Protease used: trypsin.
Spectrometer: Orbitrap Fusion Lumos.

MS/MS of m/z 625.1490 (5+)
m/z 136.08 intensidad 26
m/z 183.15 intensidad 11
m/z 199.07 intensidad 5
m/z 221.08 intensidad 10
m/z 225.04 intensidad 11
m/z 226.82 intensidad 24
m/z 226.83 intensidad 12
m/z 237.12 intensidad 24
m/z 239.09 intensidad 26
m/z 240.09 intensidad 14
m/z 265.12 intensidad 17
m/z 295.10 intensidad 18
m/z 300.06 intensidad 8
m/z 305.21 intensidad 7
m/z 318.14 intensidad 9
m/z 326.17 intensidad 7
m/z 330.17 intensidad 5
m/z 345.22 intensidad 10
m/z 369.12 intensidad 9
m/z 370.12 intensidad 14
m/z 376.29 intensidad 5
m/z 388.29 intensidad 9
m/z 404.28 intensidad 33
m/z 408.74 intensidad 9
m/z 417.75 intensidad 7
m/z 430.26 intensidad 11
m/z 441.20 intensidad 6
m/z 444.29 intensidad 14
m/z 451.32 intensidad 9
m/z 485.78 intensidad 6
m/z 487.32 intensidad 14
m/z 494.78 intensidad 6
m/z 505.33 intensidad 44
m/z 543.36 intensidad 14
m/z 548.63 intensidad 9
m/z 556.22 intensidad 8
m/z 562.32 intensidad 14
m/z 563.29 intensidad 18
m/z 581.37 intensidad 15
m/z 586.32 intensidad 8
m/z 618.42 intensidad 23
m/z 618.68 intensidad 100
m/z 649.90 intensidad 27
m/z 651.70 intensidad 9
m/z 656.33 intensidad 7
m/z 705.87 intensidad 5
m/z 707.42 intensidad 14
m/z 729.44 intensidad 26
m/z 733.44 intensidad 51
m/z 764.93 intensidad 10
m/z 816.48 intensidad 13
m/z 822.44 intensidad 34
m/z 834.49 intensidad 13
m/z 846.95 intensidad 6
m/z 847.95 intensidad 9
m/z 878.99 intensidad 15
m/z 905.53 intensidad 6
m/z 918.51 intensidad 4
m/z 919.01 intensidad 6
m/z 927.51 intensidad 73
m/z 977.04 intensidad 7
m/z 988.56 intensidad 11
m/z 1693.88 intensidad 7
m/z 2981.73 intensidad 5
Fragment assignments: Imm-Y at 136.08; TY-CO internal at 237.12; TY internal at 265.12; cleaved tag at 305.21; PID internal at 326.17; TLD internal at 330.17; y3 at 345.22; a1 at 376.29; b1 at 404.28; PIDD internal at 441.20; y4 at 444.29; b2-H2O at 487.32; b2 at 505.33; y5 at 543.36; y11(3+) at 548.63; PIDDD internal at 556.22; y7(2+) at 581.37; y12(3+) at 586.32; b3 at 618.42; y13(3+) at 618.68; y8(2+) at 649.90; y14(3+) at 651.70; y9(2+) at 707.42; y6 at 729.44; b4 at 733.44; y10(2+) at 764.93; b5-H2O at 816.48; y11(2+) at 822.44; b5 at 834.49; y12(2+) at 878.99; b6 at 905.53; y13-H2O(2+) at 918.51; y13-NH3(2+) at 919.01; y13(2+) at 927.51; y14(2+) at 977.04; b7-H2O at 988.56
Proposed sequence: [+304.2071]-VTLDTATYVPIDDDHK[+304.2071]WVVLGR (very high, 99%)
Cleavages seen: 18 of 21
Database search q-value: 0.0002
Residues whose order the peaks leave open: T7-Y8, L20-R22